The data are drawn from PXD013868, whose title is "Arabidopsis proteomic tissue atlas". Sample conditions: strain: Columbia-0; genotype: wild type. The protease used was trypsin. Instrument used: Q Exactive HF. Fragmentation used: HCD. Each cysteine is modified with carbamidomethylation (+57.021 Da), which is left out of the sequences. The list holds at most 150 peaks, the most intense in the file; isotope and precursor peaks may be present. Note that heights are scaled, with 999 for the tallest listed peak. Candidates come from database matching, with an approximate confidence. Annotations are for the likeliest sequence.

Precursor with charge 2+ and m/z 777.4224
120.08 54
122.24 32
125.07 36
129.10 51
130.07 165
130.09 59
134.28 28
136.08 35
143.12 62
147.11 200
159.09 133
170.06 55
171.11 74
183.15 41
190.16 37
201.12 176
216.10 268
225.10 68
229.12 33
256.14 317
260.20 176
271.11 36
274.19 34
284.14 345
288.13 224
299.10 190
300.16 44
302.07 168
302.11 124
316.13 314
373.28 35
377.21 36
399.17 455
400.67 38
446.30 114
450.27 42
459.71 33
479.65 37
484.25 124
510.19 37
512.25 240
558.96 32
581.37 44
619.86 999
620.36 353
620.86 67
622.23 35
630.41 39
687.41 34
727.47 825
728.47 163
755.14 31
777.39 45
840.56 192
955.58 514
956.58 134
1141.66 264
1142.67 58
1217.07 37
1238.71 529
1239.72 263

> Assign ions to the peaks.
129.10 y1-H2O, 130.09 y1-NH3, 147.11 y1, 159.09 Imm-W, 201.12 int LS, 229.12 int DL, 256.14 int PW-CO, 260.20 y2, 284.14 int PW, 288.13 a2, 302.11 int WD, 316.13 b2, 399.17 int PWD, 446.30 y4, 512.25 int PWDL, 581.37 int PALSVI, 619.86 y11++, 620.36 y11++ isotope, 620.86 y11++ 2nd isotope, 630.41 y6, 727.47 y7, 728.47 y7 isotope, 840.56 y8, 955.58 y9, 956.58 y9 isotope, 1141.66 y10, 1142.67 y10 isotope, 1238.71 y11, 1239.72 y11 isotope

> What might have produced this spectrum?
WEPWDLPALSVIK
Reliability: secure, 99%

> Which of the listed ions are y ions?
y1, y2, y4, y6, y7, y8, y9, y10 and y11.

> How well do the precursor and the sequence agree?
Calculated m/z 777.4218 implies an error of +0.8 ppm.

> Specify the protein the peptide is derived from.
Protein NTM1-like 9 (NTL9, F4JN35), residues 49 to 61; it is shared, with other genes numbering 1.

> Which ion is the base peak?
That peak, m/z 619.86, is y11++: the last 11 residues (PWDLPALSVIK), charge 2+.